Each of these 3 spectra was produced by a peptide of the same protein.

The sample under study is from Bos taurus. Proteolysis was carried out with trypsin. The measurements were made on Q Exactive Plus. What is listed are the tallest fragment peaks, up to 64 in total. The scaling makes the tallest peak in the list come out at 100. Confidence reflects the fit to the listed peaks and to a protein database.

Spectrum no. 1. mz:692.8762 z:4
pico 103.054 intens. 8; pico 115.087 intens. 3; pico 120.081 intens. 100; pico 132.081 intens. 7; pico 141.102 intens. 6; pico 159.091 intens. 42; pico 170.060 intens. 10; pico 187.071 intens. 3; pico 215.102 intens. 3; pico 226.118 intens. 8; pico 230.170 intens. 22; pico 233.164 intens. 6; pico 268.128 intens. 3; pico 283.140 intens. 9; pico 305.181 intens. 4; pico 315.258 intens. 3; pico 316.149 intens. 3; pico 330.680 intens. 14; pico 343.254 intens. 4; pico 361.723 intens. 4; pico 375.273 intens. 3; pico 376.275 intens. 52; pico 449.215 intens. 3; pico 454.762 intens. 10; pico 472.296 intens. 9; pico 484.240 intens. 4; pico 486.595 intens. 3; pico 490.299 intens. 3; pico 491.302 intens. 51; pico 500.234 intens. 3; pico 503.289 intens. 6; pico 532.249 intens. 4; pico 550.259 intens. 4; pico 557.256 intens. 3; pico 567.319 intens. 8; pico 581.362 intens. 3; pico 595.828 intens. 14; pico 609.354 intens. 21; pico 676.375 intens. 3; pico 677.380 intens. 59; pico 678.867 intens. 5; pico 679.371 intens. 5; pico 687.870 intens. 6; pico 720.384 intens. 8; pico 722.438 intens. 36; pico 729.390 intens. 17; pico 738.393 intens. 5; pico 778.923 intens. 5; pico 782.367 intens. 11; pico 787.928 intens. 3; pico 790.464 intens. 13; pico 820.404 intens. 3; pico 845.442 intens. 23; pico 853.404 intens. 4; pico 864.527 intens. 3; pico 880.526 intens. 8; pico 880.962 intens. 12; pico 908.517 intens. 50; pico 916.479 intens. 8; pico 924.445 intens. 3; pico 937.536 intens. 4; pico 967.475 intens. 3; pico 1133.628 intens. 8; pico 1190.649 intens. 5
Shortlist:
#1 [+229.1629]-IEHLWPQGPSTVDAAFLWDK[+229.1629] [99%]
What each peak is: Imm-F at 120.08, Imm-W at 159.09, internal-DA at 187.07, internal-VD at 215.10, internal-PQ at 226.12, cleaved tag at 230.17, internal-PQG at 283.14, b3 2+ at 305.18, a1 at 315.26, internal-TVD at 316.15, y3-NH3 2+ at 330.68, b1 at 343.25, b4 2+ at 361.72, y1 at 376.28, b5 2+ at 454.76, b2 at 472.30, y2 at 491.30, internal-PSTVD at 500.23, b6 2+ at 503.29, b7 2+ at 567.32, a3 at 581.36, b8 2+ at 595.83, b3 at 609.35, y3 at 677.38, b10-H2O 2+ at 678.87, b10-H2O 2+ isotope at 679.37, b10 2+ at 687.87, b4 at 722.44, b11-H2O 2+ at 729.39, b11 2+ at 738.39, b12-H2O 2+ at 778.92, b12 2+ at 787.93, y4 at 790.46, b13 2+ at 845.44, a5 at 880.53, b14 2+ at 880.96, b5 at 908.52, b15 2+ at 916.48, y5 at 937.54, b7 at 1133.63, b8 at 1190.65

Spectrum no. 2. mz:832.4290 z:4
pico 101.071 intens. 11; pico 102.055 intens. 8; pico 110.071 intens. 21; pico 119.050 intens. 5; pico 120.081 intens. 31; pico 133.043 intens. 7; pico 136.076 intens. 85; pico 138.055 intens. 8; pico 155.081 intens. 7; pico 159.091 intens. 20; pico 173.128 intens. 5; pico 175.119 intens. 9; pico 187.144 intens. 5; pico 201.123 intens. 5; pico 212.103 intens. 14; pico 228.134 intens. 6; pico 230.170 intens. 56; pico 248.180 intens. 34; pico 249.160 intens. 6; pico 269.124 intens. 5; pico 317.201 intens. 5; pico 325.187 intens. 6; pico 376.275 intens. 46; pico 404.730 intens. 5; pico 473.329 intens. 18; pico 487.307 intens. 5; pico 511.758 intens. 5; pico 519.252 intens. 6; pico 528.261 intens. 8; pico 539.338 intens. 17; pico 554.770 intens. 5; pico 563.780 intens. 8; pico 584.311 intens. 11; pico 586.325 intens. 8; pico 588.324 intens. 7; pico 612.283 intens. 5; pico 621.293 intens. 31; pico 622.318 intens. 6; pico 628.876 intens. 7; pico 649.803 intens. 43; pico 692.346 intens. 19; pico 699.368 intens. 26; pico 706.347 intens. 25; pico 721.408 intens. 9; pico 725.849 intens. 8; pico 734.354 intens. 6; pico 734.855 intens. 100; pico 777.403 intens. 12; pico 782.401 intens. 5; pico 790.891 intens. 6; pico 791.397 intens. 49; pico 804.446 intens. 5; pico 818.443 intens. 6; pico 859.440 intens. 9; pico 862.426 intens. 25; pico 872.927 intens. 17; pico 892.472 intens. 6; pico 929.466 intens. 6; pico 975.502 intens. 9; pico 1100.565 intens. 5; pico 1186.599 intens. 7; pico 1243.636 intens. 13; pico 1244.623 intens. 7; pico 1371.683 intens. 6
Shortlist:
#1 [+229.1629]-SLGPHSC[+57.0215]SANGLGLYLVQGPNLYC[+57.0215]YK[+229.1629] [99%]
What each peak is: Imm-Q at 101.07, Imm-H at 110.07, Imm-C(cam) at 133.04, Imm-Y at 136.08, internal-GLG at 228.13, cleaved tag at 230.17, internal-GPN at 269.12, b1 at 317.20, internal-PNL at 325.19, y1 at 376.28, b6 2+ at 404.73, b3 at 487.31, b8-H2O 2+ at 519.25, b8 2+ at 528.26, y2 at 539.34, b9-H2O 2+ at 554.77, b9 2+ at 563.78, b10-NH3 2+ at 612.28, y8 2+ at 622.32, y3 at 699.37, b5 at 721.41, b13-NH3 2+ at 725.85, b13 2+ at 734.35, b14-NH3 2+ at 782.40, b14 2+ at 790.89, y4 at 862.43, y5 at 975.50, y7 at 1186.60, y8 at 1243.64, y9 at 1371.68

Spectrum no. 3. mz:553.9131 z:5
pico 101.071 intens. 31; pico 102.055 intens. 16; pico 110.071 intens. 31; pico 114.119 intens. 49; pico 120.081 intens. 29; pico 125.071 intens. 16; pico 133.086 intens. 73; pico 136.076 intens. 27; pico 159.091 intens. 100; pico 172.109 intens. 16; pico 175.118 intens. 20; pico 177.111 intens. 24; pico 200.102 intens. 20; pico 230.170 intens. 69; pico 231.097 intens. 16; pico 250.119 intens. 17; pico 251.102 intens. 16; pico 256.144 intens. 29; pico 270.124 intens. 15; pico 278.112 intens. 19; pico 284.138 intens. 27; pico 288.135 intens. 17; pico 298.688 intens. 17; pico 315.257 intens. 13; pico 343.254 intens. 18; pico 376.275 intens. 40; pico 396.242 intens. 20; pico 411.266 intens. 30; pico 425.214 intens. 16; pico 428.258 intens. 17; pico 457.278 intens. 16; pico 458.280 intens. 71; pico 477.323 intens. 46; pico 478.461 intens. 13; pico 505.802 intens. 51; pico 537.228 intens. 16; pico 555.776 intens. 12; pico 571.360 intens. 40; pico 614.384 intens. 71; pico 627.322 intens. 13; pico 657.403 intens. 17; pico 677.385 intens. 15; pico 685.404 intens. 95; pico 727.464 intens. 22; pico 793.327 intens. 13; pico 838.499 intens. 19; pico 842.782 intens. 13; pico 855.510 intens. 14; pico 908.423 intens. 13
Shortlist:
#1 [+229.1629]-LDLNLGAQATWTELPWLHTK[+229.1629] [99%]
What each peak is: Imm-Q at 101.07, Imm-E at 102.06, Imm-H at 110.07, Imm-W at 159.09, internal-AQ-CO at 172.11, internal-AQ at 200.10, cleaved tag at 230.17, internal-TE at 231.10, internal-PW-CO at 256.14, internal-TW-H2O at 270.12, internal-PW at 284.14, internal-TW at 288.14, y3-H2O 2+ at 298.69, a1 at 315.26, b1 at 343.25, y1 at 376.28, y5 2+ at 457.28, b2 at 458.28, y2 at 477.32, y6 2+ at 505.80, b3 at 571.36, y3 at 614.38, y9 2+ at 677.39, b4 at 685.40, y4 at 727.46, b6 at 855.51

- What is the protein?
  Hemopexin (HPX, Q3SZV7).

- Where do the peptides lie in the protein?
  IEHLWPQGPSTVDAAFLWDK (290-309), LDLNLGAQATWTELPWLHTK (376-395), SLGPHSCSANGLGLYLVQGPNLYCYK (405-430).

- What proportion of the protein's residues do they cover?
  Sequence coverage: 66/459 residues, 14%.